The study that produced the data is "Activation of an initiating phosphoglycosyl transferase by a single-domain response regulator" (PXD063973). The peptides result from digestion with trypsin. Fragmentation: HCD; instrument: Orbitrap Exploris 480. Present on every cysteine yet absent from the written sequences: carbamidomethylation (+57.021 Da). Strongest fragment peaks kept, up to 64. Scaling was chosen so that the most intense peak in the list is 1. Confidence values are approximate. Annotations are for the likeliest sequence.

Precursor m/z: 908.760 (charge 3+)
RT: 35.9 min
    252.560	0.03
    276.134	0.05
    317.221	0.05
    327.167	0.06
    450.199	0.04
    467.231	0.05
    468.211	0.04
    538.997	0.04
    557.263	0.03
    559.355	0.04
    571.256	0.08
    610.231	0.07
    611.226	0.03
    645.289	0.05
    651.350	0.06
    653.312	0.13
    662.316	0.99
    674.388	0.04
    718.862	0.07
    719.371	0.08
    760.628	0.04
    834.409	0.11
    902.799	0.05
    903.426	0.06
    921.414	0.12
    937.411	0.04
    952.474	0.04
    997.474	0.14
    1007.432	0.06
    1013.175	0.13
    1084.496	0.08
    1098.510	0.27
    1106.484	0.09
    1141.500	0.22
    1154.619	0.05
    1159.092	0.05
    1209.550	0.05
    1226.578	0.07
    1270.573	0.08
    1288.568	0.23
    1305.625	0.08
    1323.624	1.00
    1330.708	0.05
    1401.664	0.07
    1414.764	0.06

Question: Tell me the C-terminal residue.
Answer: K = lysine.

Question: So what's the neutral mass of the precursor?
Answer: 2723.258 Da, i.e. (m/z − 1.00728) × 3.

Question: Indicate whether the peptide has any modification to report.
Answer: Negative.

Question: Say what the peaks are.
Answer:
| m/z | ion |
|---|---|
| 317.221 | y3 |
| 559.355 | y5 |
| 834.409 | y7 |
| 997.474 | y8 |
| 1098.510 | y9 |
| 1226.578 | y10 |
| 1323.624 | y11 |
| 662.316 | y11++ |
| 718.862 | y12++ |
| 450.199 | b4 |
| 610.231 | b5 |
| 921.414 | b8 |
| 1084.496 | b9 |
| 1141.500 | b10 |
| 1288.568 | b11 |
| 1401.664 | b12 |
| 1209.550 | y10-NH3 |
| 1305.625 | y11-H2O |
| 653.312 | y11-H2O++ |
| 1270.573 | b11-H2O |
| 327.167 | int. PQT |

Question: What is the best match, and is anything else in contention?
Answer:
- FSSQCPTLYGFIPQTYCDELVAK (0.99)